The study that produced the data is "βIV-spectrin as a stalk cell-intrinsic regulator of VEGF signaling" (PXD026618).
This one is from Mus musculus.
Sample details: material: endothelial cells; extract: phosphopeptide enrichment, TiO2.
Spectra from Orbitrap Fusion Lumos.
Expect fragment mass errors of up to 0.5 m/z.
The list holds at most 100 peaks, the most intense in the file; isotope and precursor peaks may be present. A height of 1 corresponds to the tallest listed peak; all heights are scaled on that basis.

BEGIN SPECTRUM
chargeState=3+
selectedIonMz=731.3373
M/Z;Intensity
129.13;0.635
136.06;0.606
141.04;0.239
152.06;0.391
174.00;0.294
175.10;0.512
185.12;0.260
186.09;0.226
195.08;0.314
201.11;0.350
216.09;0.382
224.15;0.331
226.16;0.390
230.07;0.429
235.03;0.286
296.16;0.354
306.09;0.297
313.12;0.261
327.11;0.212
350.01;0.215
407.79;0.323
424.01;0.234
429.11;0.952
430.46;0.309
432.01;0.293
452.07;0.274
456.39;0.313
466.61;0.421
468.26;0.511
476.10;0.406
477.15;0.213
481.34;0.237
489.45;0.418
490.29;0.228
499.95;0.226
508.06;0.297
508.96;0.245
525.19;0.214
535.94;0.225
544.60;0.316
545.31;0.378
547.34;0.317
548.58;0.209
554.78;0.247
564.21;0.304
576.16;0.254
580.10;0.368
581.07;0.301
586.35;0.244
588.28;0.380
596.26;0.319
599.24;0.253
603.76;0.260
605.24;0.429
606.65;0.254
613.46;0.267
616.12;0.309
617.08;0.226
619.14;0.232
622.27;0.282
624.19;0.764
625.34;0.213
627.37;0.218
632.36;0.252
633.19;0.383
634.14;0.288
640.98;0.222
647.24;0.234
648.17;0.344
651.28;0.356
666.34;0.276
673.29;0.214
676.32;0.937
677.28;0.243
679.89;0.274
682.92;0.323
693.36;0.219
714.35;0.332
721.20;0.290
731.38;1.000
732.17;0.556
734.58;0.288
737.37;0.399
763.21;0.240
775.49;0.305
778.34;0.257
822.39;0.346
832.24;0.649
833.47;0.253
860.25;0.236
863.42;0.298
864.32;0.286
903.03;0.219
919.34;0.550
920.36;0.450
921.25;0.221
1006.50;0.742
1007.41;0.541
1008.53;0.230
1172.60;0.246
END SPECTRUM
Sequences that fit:
1. TQTGHVLGS(+79.97)PQSSGVAEVSDR | almost certain, 99%
Calculated mass: 2190.9907 Da | Mass error: -0.3 ppm | Share of listed intensity explained: 26% | Bond coverage: 13 of 20 | From protein: E3 ubiquitin-protein ligase RNF213 (Rnf213, E9Q555) | Residues: 4499-4519 | Neutral mass: 2190.990 Da | Stretches of unproven order: T1-Q2, T3-H5, G8-S9, P10-Q11, V18-D20
Peaks accounted for: y6 = 676.32; b6 = 624.19; y10 = 1006.50; y8 = 832.24; y9 = 919.34; y10 iso1 = 1007.41; y1 = 175.10; b2 = 230.07; y5 = 605.24; y4 = 476.10; b7 = 737.37; b12-H3PO4^2 = 588.28; y12^2 = 616.12; y7 = 775.49; b9-H3PO4 = 863.42; b3-H2O or b6^2 = 313.12; y6 iso1 = 677.28; y17^2 or b19-H3PO4^2 = 903.03; b5 = 525.19; b6 iso1 = 625.34